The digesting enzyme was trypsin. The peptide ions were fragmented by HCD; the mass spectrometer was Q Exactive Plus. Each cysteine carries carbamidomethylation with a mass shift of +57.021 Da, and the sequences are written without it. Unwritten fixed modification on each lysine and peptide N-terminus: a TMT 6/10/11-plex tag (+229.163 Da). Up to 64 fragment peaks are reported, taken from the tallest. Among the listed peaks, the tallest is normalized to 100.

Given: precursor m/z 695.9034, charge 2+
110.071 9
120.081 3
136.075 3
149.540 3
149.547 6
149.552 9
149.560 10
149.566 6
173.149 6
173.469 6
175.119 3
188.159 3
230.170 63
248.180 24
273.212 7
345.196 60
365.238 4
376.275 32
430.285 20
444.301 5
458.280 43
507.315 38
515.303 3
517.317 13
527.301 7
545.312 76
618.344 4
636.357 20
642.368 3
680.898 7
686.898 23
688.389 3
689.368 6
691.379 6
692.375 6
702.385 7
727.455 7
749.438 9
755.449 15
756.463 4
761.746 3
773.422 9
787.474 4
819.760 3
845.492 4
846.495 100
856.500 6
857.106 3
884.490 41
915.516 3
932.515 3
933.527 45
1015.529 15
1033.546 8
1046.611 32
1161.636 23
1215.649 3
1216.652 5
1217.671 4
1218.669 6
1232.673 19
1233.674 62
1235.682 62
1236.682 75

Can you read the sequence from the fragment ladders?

The 2+ precursor at m/z 695.9034 corresponds to a neutral mass of 1389.792 Da.

y series, read from the C-terminus, starting from water plus a proton (19.018):
y1 376.275: +357.257 = K(+229.16)
y2 507.315: +131.040 = M
y3 636.357: +129.042 = E
y4 749.438: +113.081 = L/I
y5 846.495: +97.057 = P
y6 933.527: +87.032 = S
y7 1046.611: +113.084 = L/I
Beyond the last y ion, up to the whole peptide (MH+): 344.19 = D with the terminal +229.16

b ladder (N-terminus first), start = proton (1.007):
b1 345.196: +344.189 = D with the terminal +229.16
b2 458.280: +113.084 = L/I
b3 545.312: +87.032 = S
b4 642.368: +97.056 = P
b5 755.449: +113.081 = L/I
b6 884.490: +129.041 = E
b7 1015.529: +131.039 = M
Last b -> MH+ - H2O (whole peptide): 357.26 = K(+229.16)

Calculated mass 1389.794 Da; matched peptide DLSPLEMK. Caveat: nothing in these steps tells L from I.

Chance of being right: 0.99
Peak identities:
230.170	whole tag
345.196	b1+
376.275	y1+
430.285	a2+
458.280	b2+
507.315	y2+
517.317	a3+
527.301	b3-H2O+
545.312	b3+
618.344	y3-H2O+
636.357	y3+
642.368	b4+
686.898	precursor-H2O++
727.455	a5+
749.438	y4+
755.449	b5+
846.495	y5+
856.500	a6+
884.490	b6+
915.516	y6-H2O+
933.527	y6+
1015.529	b7+
1046.611	y7+